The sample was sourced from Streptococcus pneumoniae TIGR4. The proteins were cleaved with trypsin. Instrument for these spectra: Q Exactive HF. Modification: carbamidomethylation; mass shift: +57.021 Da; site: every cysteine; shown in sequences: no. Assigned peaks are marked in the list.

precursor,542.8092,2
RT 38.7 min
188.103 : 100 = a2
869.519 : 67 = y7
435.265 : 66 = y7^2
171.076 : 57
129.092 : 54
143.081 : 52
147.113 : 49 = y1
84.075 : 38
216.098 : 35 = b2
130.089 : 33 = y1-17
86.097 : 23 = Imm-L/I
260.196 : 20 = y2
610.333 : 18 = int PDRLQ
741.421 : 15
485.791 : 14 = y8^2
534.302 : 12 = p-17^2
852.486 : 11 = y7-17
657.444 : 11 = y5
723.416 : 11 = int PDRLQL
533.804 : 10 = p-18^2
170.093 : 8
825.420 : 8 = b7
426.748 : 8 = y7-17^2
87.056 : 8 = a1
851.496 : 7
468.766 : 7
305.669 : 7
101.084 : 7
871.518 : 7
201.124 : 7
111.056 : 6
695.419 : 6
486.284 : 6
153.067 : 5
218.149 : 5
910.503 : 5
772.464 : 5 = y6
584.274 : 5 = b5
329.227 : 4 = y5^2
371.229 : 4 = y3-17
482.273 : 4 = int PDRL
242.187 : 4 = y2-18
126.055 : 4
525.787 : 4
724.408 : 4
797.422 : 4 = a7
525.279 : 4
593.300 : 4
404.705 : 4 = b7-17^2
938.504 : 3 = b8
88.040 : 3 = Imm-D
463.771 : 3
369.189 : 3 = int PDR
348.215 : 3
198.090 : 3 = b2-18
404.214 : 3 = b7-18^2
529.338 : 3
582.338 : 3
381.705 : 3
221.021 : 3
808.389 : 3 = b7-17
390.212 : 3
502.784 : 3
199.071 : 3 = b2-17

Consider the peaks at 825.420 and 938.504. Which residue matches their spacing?
The gap equals 113.084 and corresponds to leucine or isoleucine (L/I), which has a residue mass of 113.084.

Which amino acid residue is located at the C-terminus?
Lysine (K).

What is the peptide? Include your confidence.
NTPDRLQLK (0.99)

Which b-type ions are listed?
b2, b5, b7 and b8.

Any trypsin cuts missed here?
Missed cleavages: 1; C-terminal to R5.